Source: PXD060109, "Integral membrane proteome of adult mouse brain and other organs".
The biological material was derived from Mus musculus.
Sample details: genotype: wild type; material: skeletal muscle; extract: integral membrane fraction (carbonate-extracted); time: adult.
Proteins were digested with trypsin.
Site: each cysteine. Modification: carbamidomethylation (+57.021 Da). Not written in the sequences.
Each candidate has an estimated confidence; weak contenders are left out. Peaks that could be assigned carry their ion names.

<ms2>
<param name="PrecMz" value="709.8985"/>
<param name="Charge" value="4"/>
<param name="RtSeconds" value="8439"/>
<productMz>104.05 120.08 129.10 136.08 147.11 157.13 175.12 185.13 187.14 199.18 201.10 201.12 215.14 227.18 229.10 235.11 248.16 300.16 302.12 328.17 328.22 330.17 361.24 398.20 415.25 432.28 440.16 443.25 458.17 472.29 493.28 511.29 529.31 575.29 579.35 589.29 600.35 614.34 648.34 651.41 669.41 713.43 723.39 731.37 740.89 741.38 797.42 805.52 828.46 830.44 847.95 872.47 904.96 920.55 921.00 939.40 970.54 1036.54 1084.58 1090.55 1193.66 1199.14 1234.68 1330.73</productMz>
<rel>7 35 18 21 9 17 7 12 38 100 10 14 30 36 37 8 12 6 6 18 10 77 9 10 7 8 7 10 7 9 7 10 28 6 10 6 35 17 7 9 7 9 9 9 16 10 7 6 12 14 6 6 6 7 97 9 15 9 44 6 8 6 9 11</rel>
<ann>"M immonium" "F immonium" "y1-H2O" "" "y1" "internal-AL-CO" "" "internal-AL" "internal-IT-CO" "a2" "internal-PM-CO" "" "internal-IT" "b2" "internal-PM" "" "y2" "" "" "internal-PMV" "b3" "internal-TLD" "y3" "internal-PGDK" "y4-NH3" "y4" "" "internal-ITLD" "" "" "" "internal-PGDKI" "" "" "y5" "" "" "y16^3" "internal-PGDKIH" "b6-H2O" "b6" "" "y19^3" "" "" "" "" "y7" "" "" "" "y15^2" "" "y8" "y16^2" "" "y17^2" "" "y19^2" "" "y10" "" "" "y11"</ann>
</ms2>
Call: LITLDLPMVPGDKIHCLDILFALTK - 99%
Modified residues: only the fixed ones
Molecular formula: C131H218N30O35S2
Error: +0.2 ppm
Explained intensity: 72%
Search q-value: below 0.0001
Organism: Mus musculus
Neutral mass: 2835.565 Da
Residues the ladder does not order: L4-L6, P7-M8, G11-I14, C16-L17